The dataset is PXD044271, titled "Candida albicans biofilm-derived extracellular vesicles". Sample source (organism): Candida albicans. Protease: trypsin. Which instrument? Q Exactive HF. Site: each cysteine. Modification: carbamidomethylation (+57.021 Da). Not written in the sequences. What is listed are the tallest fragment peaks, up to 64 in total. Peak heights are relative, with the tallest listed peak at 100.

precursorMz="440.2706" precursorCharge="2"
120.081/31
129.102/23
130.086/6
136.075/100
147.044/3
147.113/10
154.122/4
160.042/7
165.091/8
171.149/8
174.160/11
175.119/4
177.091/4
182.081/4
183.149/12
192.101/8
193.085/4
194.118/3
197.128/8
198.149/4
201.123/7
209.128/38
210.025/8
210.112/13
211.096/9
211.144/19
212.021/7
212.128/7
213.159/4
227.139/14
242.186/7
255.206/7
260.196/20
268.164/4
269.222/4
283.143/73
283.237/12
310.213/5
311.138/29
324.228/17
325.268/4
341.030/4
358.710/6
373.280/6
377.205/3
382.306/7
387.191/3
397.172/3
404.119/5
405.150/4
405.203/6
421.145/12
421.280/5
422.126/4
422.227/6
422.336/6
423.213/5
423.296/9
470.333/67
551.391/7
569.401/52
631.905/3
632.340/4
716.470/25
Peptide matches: {"YFVPILK": "99%"}
Calculated monoisotopic mass: 878.5266 Da
Error: +0.1 ppm
Protein match: Hch1p (HCH1, A0A1D8PPR5)
Residues: 123-129
Observed mass: 878.527 Da
Peak labels:
120.081/31 <immonium F>
129.102/23 <y1-H2O>
130.086/6 <y1-NH3>
136.075/100 <immonium Y>
147.044/3 <?>
147.113/10 <y1>
154.122/4 <?>
160.042/7 <?>
165.091/8 <?>
171.149/8 <?>
174.160/11 <?>
175.119/4 <?>
177.091/4 <?>
182.081/4 <?>
183.149/12 <internal PI-CO>
192.101/8 <?>
193.085/4 <?>
194.118/3 <?>
197.128/8 <internal VP>
198.149/4 <?>
201.123/7 <?>
209.128/38 <?>
210.025/8 <?>
210.112/13 <?>
211.096/9 <?>
211.144/19 <internal PI>
212.021/7 <?>
212.128/7 <?>
213.159/4 <?>
227.139/14 <?>
242.186/7 <y2-H2O>
255.206/7 <?>
260.196/20 <y2>
268.164/4 <?>
269.222/4 <?>
283.143/73 <a2>
283.237/12 <?>
310.213/5 <internal VPI>
311.138/29 <b2>
324.228/17 <internal PIL>
325.268/4 <?>
341.030/4 <?>
358.710/6 <?>
373.280/6 <y3>
377.205/3 <?>
382.306/7 <?>
387.191/3 <?>
397.172/3 <?>
404.119/5 <?>
405.150/4 <?>
405.203/6 <?>
421.145/12 <?>
421.280/5 <?>
422.126/4 <?>
422.227/6 <?>
422.336/6 <?>
423.213/5 <?>
423.296/9 <internal VPIL>
470.333/67 <y4>
551.391/7 <?>
569.401/52 <y5>
631.905/3 <?>
632.340/4 <?>
716.470/25 <y6>